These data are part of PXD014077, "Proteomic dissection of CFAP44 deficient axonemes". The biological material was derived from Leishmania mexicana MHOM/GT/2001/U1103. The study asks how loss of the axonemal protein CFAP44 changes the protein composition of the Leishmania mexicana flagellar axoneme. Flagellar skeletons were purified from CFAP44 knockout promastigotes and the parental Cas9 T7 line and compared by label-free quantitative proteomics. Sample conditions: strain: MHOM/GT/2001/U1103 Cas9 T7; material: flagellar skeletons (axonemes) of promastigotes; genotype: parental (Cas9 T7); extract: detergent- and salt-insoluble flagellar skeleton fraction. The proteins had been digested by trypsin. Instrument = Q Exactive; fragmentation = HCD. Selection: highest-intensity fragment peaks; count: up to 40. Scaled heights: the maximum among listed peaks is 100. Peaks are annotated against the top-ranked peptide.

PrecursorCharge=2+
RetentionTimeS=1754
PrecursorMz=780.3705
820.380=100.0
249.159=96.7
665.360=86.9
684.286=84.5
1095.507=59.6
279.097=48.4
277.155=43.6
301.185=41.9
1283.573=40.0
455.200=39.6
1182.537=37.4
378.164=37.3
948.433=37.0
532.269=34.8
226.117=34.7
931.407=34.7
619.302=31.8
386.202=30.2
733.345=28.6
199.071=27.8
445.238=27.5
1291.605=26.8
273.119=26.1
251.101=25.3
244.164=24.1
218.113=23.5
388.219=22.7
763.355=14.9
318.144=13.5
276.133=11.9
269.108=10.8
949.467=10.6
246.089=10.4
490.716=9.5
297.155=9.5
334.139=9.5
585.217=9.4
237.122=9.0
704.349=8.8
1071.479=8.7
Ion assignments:
y2 244.164
y3 301.185
y4 388.219
y5 445.238
y6 532.269
y7 619.302
y8 733.345
y9 820.380
y10 948.433
y11 1095.507
y12 1182.537
y13 1283.573
b2 277.155
y10-NH3 931.407
a2 249.159
FQ internal 276.133
Shortlist: {"IYTSFQSNSSGSGPK": "99%"}
Elemental formula: C67H102N18O25; Error: +0.1 ppm; Species: Leishmania mexicana; Order not shown by the fragments: I1-Y2, P14-K15